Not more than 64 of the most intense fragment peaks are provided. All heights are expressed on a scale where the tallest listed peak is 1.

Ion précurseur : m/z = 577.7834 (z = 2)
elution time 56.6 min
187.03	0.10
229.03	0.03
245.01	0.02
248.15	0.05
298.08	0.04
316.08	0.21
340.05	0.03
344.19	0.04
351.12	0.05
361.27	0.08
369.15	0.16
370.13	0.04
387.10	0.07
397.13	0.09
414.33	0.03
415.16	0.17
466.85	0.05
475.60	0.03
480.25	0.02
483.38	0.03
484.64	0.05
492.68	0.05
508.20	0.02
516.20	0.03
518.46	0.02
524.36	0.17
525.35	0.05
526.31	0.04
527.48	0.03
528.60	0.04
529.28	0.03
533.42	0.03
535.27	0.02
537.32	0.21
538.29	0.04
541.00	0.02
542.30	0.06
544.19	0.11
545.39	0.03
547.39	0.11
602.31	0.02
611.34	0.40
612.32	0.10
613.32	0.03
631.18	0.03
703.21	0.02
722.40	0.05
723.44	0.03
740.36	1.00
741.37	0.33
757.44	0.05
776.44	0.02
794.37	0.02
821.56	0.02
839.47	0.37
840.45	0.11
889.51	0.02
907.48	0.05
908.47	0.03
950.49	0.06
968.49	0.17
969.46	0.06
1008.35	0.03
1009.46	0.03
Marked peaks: y2 = 248.15, y3 = 361.27, y4 = 524.36, y5 = 611.34, y6 = 740.36, y7 = 839.47, y8 = 968.49, y9^2 = 542.30, b2 = 187.03, b3 = 316.08, b4 = 415.16, b5 = 544.19, b6 = 631.18, b7 = 794.37, b8 = 907.48, b9 = 1008.35, y3-17 = 344.19, y6-18 = 722.40, y8-18 = 950.49, b3-18 = 298.08, b4-18 = 397.13, a4 = 387.10, a5 = 516.20, y4 13C = 525.35, b5 13C = 545.39, y5 13C = 612.32, y6 13C = 741.37, y7 13C = 840.45, b8 13C = 908.47, y8 13C = 969.46
Proposed sequence: ADEVESYLTK
Conf.: 0.99
Other contenders: none
Modified residues: none; Formula: C50H79N11O20; Calculated mass: 1153.5503 Da; Precursor error: +1.7 ppm; Matched intensity: 74%; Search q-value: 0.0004; Source protein: Oligopeptidase F (pepF, Q600D5); Species: Mesomycoplasma hyopneumoniae; Observed mass: 1153.552 Da

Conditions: Organisms in this study: Mesomycoplasma hyopneumoniae 232 and Mycoplasma feriruminatoris. Whole-proteome label-free shotgun comparison of a slow-growing mycoplasma (M. hyopneumoniae) and a fast-growing one (M. feriruminatoris) to study proteome features linked to growth rate. Cells of each species were grown in their own medium, lysed with urea or SDS buffer, with two biological replicates per condition and species. Experimental condition: strain: 232; material: cells; medium: Hayflick medium without glucose with 0.5% sodium pyruvate; time: 48 h growth. For digestion, trypsin was used. Which instrument and fragmentation? LTQ Orbitrap Velos and CID. MS2 resolution: low (0.5 m/z tolerance).